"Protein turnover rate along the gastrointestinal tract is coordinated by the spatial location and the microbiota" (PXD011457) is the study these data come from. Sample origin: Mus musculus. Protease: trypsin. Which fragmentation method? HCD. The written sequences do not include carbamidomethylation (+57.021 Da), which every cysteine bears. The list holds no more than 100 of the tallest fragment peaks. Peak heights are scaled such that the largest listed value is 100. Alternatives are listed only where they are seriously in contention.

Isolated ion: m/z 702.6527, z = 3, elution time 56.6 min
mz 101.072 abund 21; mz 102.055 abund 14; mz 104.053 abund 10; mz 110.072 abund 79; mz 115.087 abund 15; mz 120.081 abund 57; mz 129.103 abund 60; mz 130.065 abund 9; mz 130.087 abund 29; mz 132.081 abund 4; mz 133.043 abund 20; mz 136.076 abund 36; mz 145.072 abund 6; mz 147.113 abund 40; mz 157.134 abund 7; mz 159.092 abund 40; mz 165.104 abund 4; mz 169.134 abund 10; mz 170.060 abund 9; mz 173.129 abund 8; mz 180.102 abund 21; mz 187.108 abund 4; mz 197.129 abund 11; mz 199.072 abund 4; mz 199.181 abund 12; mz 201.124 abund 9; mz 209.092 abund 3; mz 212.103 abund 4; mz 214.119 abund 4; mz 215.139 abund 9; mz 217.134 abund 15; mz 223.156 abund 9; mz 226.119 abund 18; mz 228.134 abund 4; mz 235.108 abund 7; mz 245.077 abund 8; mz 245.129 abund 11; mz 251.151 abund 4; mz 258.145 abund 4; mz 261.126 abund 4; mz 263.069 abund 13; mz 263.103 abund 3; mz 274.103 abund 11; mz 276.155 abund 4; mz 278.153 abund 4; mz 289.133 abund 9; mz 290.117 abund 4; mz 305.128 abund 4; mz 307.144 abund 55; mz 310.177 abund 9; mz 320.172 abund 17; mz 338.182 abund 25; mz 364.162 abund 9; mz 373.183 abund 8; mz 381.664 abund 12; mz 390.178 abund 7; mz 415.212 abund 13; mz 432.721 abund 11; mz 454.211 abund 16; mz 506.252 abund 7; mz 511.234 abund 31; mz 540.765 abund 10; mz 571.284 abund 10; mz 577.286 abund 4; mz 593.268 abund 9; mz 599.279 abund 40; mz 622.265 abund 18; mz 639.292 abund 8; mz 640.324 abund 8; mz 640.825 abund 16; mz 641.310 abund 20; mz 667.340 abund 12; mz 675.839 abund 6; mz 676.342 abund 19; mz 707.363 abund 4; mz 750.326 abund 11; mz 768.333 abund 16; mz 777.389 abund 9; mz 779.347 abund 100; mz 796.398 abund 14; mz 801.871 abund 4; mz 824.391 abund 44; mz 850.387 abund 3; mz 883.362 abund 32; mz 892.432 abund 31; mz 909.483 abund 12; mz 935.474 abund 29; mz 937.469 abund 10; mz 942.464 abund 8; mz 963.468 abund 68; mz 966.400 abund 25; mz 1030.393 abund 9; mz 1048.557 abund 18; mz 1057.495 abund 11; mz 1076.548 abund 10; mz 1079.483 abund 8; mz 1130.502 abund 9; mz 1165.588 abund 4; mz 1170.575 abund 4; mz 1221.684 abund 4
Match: WYRTGDIALM[+15.9949]DEQGFCK (high)
Modifications: oxidation on M10; Chemical formula: C92H136N24O29S2; Calculated mass: 2104.9346 Da; Intensity explained: 57%; Bond coverage: 13 of 16; Precursor neutral mass: 2104.936 Da; Order taken from the database: W1-R3, G5-D6
Peak labels:
147.113 y1
307.144 y2
454.211 y3
511.234 y4
639.292 y5
768.333 y6
883.362 y7
1030.393 y8
750.326 y13^2
506.252 b3
779.347 b6
390.178 b6^2
892.432 b7
963.468 b8
1076.548 b9
129.103 y1-H2O
130.087 y1-NH3
289.133 y2-H2O
290.117 y2-NH3
622.265 y5-NH3
966.400 y8-CH4SO
1079.483 y9-CH4SO
381.664 b6-NH3^2
935.474 a8
1048.557 a9
245.077 internal DE
261.126 internal LM[+15.9949]
263.069 internal M[+15.9949]D
274.103 internal TGD
320.172 internal YR
101.072 Imm-Q
102.055 Imm-E
104.053 Imm-M
120.081 Imm-F
133.043 Imm-C(cam)
136.076 Imm-Y
159.092 Imm-W